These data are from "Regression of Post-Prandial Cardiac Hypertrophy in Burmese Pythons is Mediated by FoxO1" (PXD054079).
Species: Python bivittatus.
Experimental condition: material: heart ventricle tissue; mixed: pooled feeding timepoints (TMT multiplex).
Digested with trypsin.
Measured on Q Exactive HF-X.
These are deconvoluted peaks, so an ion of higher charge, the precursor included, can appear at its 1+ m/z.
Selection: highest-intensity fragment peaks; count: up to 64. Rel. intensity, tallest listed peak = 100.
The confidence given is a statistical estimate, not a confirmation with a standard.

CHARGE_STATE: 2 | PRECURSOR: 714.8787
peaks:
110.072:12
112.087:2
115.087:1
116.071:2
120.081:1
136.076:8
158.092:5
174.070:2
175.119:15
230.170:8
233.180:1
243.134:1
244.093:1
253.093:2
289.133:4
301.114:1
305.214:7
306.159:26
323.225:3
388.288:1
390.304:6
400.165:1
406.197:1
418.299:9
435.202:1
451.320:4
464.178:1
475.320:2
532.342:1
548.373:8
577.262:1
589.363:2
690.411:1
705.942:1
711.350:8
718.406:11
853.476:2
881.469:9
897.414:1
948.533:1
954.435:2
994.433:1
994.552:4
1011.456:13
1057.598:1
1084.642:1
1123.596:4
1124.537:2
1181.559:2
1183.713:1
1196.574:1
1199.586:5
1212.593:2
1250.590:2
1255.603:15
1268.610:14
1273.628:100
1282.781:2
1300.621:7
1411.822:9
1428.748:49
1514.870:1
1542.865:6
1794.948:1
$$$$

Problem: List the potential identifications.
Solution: [TMTpro]-IGGGEYLEMR 0.99

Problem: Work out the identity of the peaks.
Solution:
1428.75: prec
306.16: y2
175.12: y1
1011.46: y9
718.41: b5
881.47: b6
418.30: b1
136.08: imm Y
711.35: y5
305.21: cleaved tag
390.30: a1
158.09: y1-17
1123.60: b8
289.13: y2-17
994.55: b7
954.44: y8
475.32: b2
112.09: imm R-17
853.48: a6
589.36: b4
435.20: y3
690.41: a5
301.11: GGGE internal
897.41: y7
994.43: y9-17
532.34: b3
244.09: GGE internal
406.20: EYL internal

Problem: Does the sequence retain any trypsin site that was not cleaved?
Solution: None.

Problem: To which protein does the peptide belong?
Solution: Titin (TTN, A0A9F5I8Y1), residues 13851 to 13860.

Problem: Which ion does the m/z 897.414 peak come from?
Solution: That's y7 at m/z 897.414, in other words the last 7 residues (GEYLEMR), charge 1+.

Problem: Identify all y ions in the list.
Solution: y1, y2, y3, y5, y7, y8 and y9.